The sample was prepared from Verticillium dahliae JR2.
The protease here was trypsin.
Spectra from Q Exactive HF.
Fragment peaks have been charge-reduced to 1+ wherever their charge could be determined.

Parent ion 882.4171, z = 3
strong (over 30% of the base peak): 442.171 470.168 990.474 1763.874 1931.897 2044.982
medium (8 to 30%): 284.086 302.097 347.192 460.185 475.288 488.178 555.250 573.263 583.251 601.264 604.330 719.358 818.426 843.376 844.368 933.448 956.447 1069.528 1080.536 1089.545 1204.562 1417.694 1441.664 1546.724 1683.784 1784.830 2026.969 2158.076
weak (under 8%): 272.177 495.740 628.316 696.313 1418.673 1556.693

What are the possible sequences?
1) EGDWILFTHEGGVDVGDVDEKAEK | very strong, 99%

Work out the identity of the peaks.
b3-H2O = 284.09, b3 = 302.10, y3 = 347.19, a4 = 460.19, b4-H2O = 470.17, y4 = 475.29, b4 = 488.18, y9^2 = 495.74, a5 = 573.26, b5-H2O = 583.25, b5 = 601.26, y5 = 604.33, y6 = 719.36, y7 = 818.43, y8 = 933.45, y9 = 990.47, y10 = 1089.55, y11 = 1204.56, y14 = 1417.69, b13 = 1441.66, y15 = 1546.72, b14 = 1556.69, y16 = 1683.78, y17 = 1784.83, y18 = 1931.90, y19-H2O = 2026.97, y19 = 2044.98, y20 = 2158.08

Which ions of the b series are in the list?
b3, b4, b5, b13 and b14.